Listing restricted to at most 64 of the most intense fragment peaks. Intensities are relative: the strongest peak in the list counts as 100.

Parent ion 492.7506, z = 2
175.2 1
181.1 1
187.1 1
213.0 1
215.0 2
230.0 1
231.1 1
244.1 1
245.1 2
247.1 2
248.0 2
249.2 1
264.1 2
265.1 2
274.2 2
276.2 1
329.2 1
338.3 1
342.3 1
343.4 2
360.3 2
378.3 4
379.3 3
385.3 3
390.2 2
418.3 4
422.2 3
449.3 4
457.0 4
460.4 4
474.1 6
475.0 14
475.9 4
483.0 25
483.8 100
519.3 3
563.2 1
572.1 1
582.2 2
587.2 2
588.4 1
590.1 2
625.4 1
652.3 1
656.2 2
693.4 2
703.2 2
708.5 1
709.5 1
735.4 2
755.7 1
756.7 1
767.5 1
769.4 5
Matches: {"QYDEALNK[+4.0251]": "likely"}
Interpreted peaks: [(265.1, "y2"), (378.3, "y3"), (449.3, "y4"), (483.8, "precursor-H2O^2"), (519.3, "b4-NH3"), (590.1, "b5-NH3")]

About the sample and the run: In terms of species, the sample is from Homo sapiens. Sample conditions: strain: Flp-In T-REx 293; material: cells; time: 3 h induction. Protein digestion was performed with trypsin. Mass spectrometer used: LTQ Orbitrap Elite. Low-resolution MS/MS; allow 0.5 m/z on fragment masses.